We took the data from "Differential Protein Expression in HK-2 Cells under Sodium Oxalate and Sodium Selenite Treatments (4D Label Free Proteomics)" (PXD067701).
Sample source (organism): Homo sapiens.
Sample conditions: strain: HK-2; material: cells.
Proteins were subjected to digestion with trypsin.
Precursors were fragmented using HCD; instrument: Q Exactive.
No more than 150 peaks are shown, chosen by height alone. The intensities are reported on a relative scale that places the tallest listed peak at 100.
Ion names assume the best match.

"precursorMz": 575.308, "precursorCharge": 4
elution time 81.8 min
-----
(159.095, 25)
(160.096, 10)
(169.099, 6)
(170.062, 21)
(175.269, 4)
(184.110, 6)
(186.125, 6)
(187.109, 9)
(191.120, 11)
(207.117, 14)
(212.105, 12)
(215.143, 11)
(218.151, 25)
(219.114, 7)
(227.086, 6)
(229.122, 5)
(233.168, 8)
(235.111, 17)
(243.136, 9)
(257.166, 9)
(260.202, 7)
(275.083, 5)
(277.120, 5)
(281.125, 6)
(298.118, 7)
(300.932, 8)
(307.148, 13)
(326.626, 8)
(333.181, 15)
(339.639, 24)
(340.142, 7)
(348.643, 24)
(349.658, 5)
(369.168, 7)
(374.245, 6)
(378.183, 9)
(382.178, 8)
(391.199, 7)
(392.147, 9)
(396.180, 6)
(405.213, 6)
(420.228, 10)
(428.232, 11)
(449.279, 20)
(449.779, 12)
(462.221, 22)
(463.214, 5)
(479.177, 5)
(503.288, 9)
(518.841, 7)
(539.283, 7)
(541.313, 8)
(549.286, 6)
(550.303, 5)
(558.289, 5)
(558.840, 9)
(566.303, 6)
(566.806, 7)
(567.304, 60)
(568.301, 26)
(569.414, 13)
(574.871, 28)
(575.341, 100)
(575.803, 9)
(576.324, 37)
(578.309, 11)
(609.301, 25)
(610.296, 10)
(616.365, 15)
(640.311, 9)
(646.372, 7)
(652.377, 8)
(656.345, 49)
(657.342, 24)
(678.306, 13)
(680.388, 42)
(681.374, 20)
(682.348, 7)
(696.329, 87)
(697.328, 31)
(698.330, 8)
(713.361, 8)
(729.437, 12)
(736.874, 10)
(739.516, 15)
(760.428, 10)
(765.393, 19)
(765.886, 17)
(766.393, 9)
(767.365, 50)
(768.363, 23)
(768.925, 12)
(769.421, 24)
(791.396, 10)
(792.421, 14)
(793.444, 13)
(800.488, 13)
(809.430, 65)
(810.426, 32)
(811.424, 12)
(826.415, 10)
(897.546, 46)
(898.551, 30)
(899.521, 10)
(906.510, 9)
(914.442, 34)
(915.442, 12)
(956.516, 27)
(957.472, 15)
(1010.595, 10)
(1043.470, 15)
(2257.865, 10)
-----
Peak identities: 307.148 y2 | 378.183 y3 | 578.309 y5 | 792.421 y7 | 550.303 y10++ | 736.874 y13++ | 765.393 y14++ | 428.232 b4 | 541.313 b5 | 656.345 b6 | 769.421 b7 | 809.430 b8-NH3 | 405.213 b8-NH3++ | 810.426 b8-NH3 13C | 811.424 b8-NH3 13C2
Candidates:
#1 GRDVLDLGC[+57.0215]NVGHLTLSIAC[+57.0215]K - fairly confident
Mods: carbamidomethylation on C9 and carbamidomethylation on C20
Chemical formula: C96H164N30O31S2
Calculated monoisotopic mass: 2297.1620 Da
Bond coverage: 10 of 20
Source protein: 7SK snRNA methylphosphate capping enzyme (MEPCE, Q7L2J0)
Residues: 444-464
Organism: Homo sapiens
Observed mass: 2297.203 Da
Residues whose order the peaks leave open: G1-V4, C9-V11, G12-L14, T15-L16, S17-I18, C20-K21